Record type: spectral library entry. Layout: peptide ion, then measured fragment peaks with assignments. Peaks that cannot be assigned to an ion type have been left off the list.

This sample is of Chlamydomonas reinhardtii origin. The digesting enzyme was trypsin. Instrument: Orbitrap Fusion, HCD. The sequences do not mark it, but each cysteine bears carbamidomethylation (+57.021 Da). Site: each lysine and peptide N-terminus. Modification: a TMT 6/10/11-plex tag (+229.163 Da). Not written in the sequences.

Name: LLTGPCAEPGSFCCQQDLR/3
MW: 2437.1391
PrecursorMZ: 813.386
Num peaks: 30
120.081 6 F immonium
155.082 12 int. GP
175.119 11 y1
201.087 8 int. AE
224.103 15 int. PGS-18
230.170 6 intact tag
242.114 13 int. PGS
288.203 53 y2
343.255 14 b1
403.230 8 y3
456.339 29 b2
531.289 9 y4
557.387 43 b3
596.398 10 b4-18
614.409 100 b4
659.349 11 y5
675.789 7 y11-17^2
684.297 42 y11^2
819.380 22 y6
843.497 11 a6
871.493 34 b6
914.536 11 a7
942.530 29 b7
979.411 32 y7
1043.579 15 a8
1071.573 65 b8
1126.479 16 y8
1213.511 10 y9
1270.533 16 y10
1367.586 37 y11
Confidence in the match: 0.99

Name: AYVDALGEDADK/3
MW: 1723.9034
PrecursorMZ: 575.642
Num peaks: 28
102.055 3 E immonium
159.077 8 int. DA-28
171.113 2 int. LG
187.072 15 int. DA
227.067 2 int. ED-18
230.170 9 intact tag
245.076 2 int. ED
284.088 2 int. GED-18
301.209 3 b1
302.098 9 int. GED
376.276 34 y1
415.183 2 int. LGED
464.271 9 b2
491.304 45 y2
562.341 32 y3
659.357 2 y4-18
677.368 42 y4
678.367 76 b4
721.407 4 a5
749.404 100 b5
788.399 3 y5-18
806.410 8 y5
834.495 5 a6
845.421 5 y6-18
862.489 26 b6
863.435 30 y6
919.510 16 b7
1048.558 2 b8
Confidence in the match: 0.99

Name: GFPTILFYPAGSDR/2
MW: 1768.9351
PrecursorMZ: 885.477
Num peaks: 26
120.080 7 F immonium
136.075 10 Y immonium
175.119 38 y1
230.170 38 intact tag
287.191 38 b1
406.266 48 a2
434.260 69 b2
585.263 16 y6-17
602.287 28 y6
632.366 21 b4
717.450 8 a5
745.449 35 b5
765.347 15 y7
858.530 34 b6
876.464 11 prec-18^2
876.970 18 prec-17^2
912.423 23 y8
977.605 8 a7
1005.604 36 b7
1025.502 32 y9
1138.586 12 y10
1168.662 31 b8
1239.635 8 y11
1336.693 100 y12
1483.771 12 y13
1595.814 10 b13
Confidence in the match: 0.99

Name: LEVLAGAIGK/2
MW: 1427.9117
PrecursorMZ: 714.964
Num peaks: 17
230.170 50 intact tag
343.254 22 b1
376.276 100 y1
433.297 32 y2
472.296 42 b2
546.385 17 y3
571.365 46 b3
674.443 42 y5
684.451 34 b4
745.484 53 y6
755.489 32 b5
812.513 16 b6
858.563 38 y7
883.546 28 b7
957.626 22 y8
996.615 15 b8
1086.672 20 y9
Confidence in the match: 0.99

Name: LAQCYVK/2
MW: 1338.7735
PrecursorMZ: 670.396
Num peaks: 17
136.076 19 Y immonium
230.170 100 intact tag
315.260 31 a1
343.254 61 b1
376.276 67 y1
414.292 39 b2
475.346 28 y2
542.353 33 b3
638.410 28 y3
661.392 14 prec-18^2
661.886 37 prec-17^2
702.381 26 b4
798.438 46 y4
865.447 35 b5
926.498 45 y5
964.516 42 b6
997.536 95 y6
Confidence in the match: 0.99